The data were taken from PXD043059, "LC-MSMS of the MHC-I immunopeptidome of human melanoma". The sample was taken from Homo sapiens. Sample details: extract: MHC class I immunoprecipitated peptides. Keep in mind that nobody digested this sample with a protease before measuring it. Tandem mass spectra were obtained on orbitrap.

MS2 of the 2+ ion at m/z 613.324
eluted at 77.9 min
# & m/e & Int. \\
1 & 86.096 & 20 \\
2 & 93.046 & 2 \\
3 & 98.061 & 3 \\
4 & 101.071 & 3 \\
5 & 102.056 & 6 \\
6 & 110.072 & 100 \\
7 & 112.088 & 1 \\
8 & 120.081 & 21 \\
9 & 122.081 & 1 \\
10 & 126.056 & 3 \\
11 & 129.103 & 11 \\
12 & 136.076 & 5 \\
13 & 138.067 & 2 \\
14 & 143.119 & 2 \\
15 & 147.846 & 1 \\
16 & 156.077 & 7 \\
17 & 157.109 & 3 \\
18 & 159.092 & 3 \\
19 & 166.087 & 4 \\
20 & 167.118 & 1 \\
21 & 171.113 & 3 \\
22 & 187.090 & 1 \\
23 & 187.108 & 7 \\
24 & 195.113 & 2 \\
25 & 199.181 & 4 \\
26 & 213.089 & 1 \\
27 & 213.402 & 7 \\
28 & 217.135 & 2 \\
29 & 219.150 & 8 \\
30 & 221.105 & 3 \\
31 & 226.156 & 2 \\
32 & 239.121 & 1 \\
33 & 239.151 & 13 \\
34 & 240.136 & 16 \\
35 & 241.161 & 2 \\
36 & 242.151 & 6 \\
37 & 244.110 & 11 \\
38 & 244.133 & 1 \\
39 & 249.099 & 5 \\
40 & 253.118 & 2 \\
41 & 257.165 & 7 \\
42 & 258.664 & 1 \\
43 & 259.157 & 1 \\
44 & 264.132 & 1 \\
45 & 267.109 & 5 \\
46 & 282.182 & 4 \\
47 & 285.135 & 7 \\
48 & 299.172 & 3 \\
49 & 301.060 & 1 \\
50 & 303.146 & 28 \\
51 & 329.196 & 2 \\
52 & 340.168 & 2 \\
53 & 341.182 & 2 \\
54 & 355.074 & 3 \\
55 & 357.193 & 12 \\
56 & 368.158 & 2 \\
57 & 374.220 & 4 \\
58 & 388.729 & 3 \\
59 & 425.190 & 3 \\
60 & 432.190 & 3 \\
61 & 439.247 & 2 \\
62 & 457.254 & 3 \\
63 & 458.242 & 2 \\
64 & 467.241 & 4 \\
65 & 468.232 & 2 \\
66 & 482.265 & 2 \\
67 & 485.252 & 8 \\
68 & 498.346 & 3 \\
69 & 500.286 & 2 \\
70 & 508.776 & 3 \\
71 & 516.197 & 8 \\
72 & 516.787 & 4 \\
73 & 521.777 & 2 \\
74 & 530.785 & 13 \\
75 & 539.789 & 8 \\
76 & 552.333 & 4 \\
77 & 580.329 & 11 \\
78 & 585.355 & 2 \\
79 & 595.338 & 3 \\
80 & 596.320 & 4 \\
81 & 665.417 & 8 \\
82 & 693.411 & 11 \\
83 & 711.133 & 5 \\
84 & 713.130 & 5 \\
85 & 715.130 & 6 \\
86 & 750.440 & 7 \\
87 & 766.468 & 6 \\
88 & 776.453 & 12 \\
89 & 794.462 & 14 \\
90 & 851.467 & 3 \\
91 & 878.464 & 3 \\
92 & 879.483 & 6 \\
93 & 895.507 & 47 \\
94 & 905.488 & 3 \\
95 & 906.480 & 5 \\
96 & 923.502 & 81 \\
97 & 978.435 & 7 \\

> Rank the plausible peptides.
RFYLLTEHF
Confidence: 0.99
Close rivals: none

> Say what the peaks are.
86.10 L/I immonium
102.06 E immonium
110.07 H immonium
112.09 R-NH3 immonium
120.08 F immonium
136.08 Y immonium
166.09 y1
249.10 EH-H2O internal
267.11 EH internal
285.14 y2-H2O
303.15 y2
368.16 TEH internal
388.73 b6-H2O²⁺
432.19 y3
439.25 a3
467.24 b3
521.78 b8-H2O²⁺
530.79 b8²⁺
552.33 a4
580.33 b4
665.42 a5
693.41 b5
766.47 a6
776.45 b6-H2O
794.46 b6
895.51 a7
905.49 b7-H2O
906.48 b7-NH3
923.50 b7

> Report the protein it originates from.
Zinc finger protein 121 (ZNF121, P58317), residues 239 to 247.

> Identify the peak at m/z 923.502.
The m/z 923.502 peak is b7, meaning the first 7 residues (RFYLLTE), charge 1+.

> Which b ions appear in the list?
b3, b4, b5, b6, b7 and b8.

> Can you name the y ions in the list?
y1, y2 and y3.